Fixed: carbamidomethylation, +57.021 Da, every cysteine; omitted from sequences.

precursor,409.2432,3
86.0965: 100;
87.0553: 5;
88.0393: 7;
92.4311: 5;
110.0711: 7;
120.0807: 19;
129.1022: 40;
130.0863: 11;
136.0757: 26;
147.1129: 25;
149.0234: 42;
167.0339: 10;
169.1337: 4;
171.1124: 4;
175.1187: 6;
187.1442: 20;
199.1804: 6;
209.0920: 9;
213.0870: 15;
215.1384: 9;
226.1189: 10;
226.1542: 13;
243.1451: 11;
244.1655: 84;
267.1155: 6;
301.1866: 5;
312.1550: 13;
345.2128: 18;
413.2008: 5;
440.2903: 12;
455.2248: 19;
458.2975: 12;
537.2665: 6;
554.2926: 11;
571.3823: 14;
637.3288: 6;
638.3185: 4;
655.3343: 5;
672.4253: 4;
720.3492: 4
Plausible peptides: {"NKPDVTLLTPK": "high"}
Chemical formula: C55H96N14O17
Calculated mass: 1224.7078 Da
Intensity explained: 76%
Observed mass: 1224.708 Da
Assignments:
86.0965: 100 imm. L/I;
87.0553: 5 a1;
88.0393: 7 imm. D;
92.4311: 5 ?;
110.0711: 7 ?;
120.0807: 19 ?;
129.1022: 40 y1-H2O;
130.0863: 11 y1-NH3;
136.0757: 26 ?;
147.1129: 25 y1;
149.0234: 42 ?;
167.0339: 10 ?;
169.1337: 4 ?;
171.1124: 4 ?;
175.1187: 6 ?;
187.1442: 20 int(TL-CO);
199.1804: 6 ?;
209.0920: 9 ?;
213.0870: 15 int(PD);
215.1384: 9 int(TL);
226.1189: 10 b2-NH3;
226.1542: 13 y2-H2O;
243.1451: 11 b2;
244.1655: 84 y2;
267.1155: 6 ?;
301.1866: 5 ?;
312.1550: 13 int(PDV);
345.2128: 18 y3;
413.2008: 5 int(PDVT);
440.2903: 12 y4-H2O;
455.2248: 19 b4;
458.2975: 12 y4;
537.2665: 6 b5-NH3;
554.2926: 11 b5;
571.3823: 14 y5;
637.3288: 6 b6-H2O;
638.3185: 4 b6-NH3;
655.3343: 5 b6;
672.4253: 4 y6;
720.3492: 4 ?

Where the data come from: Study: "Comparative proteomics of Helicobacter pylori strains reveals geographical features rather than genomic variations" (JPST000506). Sample conditions: organism: Helicobacter pylori. Digestion of the proteins employed trypsin.